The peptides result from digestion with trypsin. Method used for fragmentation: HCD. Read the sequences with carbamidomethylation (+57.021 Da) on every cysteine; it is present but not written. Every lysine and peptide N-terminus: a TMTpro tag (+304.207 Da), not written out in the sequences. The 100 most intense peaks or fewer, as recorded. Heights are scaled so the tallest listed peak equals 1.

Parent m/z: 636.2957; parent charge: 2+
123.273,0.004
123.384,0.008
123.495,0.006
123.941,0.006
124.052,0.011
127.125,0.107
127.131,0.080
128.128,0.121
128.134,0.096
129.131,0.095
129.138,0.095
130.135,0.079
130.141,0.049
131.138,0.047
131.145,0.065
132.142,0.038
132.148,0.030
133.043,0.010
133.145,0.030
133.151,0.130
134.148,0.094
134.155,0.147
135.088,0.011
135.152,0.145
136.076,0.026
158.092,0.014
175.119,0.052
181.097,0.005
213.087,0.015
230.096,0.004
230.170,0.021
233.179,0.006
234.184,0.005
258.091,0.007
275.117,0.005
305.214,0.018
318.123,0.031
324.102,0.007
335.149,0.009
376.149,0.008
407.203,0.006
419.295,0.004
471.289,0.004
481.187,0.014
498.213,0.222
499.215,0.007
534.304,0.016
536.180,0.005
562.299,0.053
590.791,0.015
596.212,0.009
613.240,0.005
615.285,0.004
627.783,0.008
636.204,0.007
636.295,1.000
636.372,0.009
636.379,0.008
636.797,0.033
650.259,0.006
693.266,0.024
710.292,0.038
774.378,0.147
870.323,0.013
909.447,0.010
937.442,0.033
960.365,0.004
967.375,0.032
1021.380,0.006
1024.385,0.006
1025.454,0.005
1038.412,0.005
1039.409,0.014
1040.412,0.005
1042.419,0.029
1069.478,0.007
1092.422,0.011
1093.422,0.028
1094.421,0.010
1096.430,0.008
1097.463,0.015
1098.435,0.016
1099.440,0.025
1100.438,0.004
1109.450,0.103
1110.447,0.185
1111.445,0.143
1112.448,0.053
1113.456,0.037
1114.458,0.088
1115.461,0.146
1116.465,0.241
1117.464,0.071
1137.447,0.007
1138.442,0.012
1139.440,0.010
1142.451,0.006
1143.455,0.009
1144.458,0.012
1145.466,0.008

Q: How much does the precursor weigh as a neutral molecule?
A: The calculation (m/z − 1.00728) × 2 returns 1270.577 Da.

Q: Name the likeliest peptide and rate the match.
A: PCPDYCR
Confidence: very strong
Other contenders: none close

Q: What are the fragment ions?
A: 127.13 -> tag reporter; 127.13 -> tag reporter; 128.13 -> tag reporter; 128.13 -> tag reporter; 129.13 -> tag reporter; 129.14 -> tag reporter; 130.14 -> tag reporter; 130.14 -> tag reporter; 131.14 -> tag reporter; 131.15 -> tag reporter; 132.14 -> tag reporter; 132.15 -> tag reporter; 133.04 -> imm C(cam); 133.15 -> tag reporter; 133.15 -> tag reporter; 134.15 -> tag reporter; 134.16 -> tag reporter; 135.15 -> tag reporter; 136.08 -> imm Y; 158.09 -> y1-NH3; 175.12 -> y1; 305.21 -> intact tag; 318.12 -> y2-NH3; 335.15 -> y2; 376.15 -> internal PDY; 481.19 -> y3-NH3; 498.21 -> y3; 499.22 -> y3+i; 534.30 -> a2; 536.18 -> internal CPDY; 562.30 -> b2; 596.21 -> y4-NH3; 613.24 -> y4; 627.78 -> precursor-NH3^2; 636.30 -> precursor^2; 636.80 -> precursor^2+i; 693.27 -> y5-NH3; 710.29 -> y5; 774.38 -> b4; 870.32 -> y6; 909.45 -> a5; 937.44 -> b5; 1069.48 -> a6; 1097.46 -> b6

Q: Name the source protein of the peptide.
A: Glypican-1 (Gpc1, Q9QZF2), residues 266 to 272.